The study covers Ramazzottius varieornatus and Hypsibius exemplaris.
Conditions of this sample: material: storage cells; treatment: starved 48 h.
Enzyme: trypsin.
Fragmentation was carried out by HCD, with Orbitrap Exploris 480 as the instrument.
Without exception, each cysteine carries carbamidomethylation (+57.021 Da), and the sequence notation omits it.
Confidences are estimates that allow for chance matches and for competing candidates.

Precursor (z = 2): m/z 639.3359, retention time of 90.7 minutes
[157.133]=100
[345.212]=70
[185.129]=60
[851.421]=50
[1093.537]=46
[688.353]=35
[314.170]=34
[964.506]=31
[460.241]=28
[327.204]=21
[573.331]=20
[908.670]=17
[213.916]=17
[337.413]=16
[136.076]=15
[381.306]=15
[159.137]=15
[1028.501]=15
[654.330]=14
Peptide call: ALELYDLDPTK
Reliability: very strong
PTMs: none
Molecular formula: C58H92N12O20
Calculated monoisotopic mass: 1276.6551 Da
Mass error: +1.7 ppm
Cleavages seen: 7 of 10
Source protein: Serine hydroxymethyltransferase (BV898_11225, A0A1W0WHC8)
Protein positions: 128-138
Residues the ladder does not order: A1-L2, P9-K11
Fragment assignments:
[157.133]=100 a2
[345.212]=70 y3
[185.129]=60 b2
[851.421]=50 y7
[1093.537]=46 y9
[688.353]=35 y6
[314.170]=34 b3
[964.506]=31 y8
[460.241]=28 y4
[327.204]=21 y3-H2O
[573.331]=20 y5
[908.670]=17 n/a
[213.916]=17 n/a
[337.413]=16 n/a
[136.076]=15 Imm-Y
[381.306]=15 n/a
[159.137]=15 n/a
[1028.501]=15 n/a
[654.330]=14 n/a